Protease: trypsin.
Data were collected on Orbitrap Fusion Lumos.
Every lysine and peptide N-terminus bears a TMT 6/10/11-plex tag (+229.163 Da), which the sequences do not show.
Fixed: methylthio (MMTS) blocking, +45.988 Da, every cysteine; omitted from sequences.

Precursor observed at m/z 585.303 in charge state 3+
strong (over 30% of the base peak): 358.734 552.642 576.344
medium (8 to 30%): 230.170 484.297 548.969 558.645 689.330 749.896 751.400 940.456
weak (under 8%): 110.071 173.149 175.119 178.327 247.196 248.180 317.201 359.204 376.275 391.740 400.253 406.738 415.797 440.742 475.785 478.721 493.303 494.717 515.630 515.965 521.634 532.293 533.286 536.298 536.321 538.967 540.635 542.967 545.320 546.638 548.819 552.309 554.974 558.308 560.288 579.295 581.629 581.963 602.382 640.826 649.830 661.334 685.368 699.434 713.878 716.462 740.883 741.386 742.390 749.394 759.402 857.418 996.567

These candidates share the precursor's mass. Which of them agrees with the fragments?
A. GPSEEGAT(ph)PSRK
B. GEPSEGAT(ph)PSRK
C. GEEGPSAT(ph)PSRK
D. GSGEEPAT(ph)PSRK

D, that is, GSGEEPAT(ph)PSRK.

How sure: 99%
Explained peaks:
230.17	intact tag
358.73	y4^2
376.28	y1
400.25	y5-H3PO4^2
484.30	y7-H3PO4^2
532.29	a4
533.29	y7^2
548.82	y8-H3PO4^2
552.64	parent-H3PO4^3
560.29	b4
579.30	parent-H2O^3
602.38	y3-NH3
640.83	b11-H3PO4^2
661.33	a5
685.37	y11-H3PO4^2
689.33	b5
699.43	y4-NH3
716.46	y4
857.42	b7
940.46	b8-H3PO4